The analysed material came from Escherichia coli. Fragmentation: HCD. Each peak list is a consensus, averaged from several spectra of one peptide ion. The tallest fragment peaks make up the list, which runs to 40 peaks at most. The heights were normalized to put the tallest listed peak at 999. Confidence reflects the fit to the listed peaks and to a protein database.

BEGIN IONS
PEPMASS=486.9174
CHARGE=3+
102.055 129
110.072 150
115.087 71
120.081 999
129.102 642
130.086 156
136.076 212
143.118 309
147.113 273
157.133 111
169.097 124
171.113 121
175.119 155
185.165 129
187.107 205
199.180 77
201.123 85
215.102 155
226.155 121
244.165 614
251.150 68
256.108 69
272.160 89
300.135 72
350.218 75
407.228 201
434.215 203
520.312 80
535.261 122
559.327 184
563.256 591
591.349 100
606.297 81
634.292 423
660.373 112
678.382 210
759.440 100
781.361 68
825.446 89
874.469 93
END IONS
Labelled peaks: 147.113 y1; 244.165 y2; 407.228 y3; 520.312 y4; 591.349 y5; 678.382 y6; 825.446 y7; 434.215 b3; 563.256 b4; 634.292 b5; 781.361 b6; 129.102 y1-18; 130.086 y1-17; 226.155 y2-18; 660.373 y6-18; 535.261 a4; 606.297 a5; 272.160 internal SAI; 102.055 imm E; 120.081 imm F; 136.076 imm Y
Peptide: RYNEAFSAIYPK, 99%
PTMs: none
Formula: C68H99N17O19
Theoretical neutral mass: 1457.7303 Da
Share of listed intensity explained: 70%
Source protein: Thioesterase 1/protease 1/lysophospholipase L1 (tesA, P0ADA1)
Residues whose order the peaks leave open: R1-N3